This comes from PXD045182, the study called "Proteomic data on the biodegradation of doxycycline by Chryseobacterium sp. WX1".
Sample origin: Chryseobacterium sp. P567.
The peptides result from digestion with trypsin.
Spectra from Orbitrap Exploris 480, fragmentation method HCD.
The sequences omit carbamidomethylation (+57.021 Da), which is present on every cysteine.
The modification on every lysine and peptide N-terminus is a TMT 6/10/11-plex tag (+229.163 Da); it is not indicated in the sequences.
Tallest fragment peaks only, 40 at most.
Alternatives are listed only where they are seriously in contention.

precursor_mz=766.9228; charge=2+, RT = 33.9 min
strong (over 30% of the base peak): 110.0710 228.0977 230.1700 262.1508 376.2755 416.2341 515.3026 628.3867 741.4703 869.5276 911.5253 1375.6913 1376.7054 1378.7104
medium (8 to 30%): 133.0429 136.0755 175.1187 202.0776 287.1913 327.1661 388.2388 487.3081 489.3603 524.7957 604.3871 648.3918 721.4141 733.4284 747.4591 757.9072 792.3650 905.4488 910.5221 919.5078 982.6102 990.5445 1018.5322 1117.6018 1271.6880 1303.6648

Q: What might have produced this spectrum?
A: {"GEVLLQLCESR": "strong, 90%"}

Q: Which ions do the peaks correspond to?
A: immonium C(cam) 133.0429, y1 175.1187, cleaved tag 230.1700, y2 262.1508, b1 287.1913, a2 388.2388, b2 416.2341, a3 487.3081, b3 515.3026, b4 628.3867, b5 741.4703, precursor-18(2+) 757.9072, y6 792.3650, b6 869.5276, y7 905.4488, b7 982.6102, y8 1018.5322, y9 1117.6018, b9 1271.6880

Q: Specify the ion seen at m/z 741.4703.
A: The identity of the m/z 741.4703 peak is b5: the first 5 residues (GEVLL), charge 1+.

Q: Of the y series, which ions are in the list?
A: y1, y2, y6, y7, y8 and y9.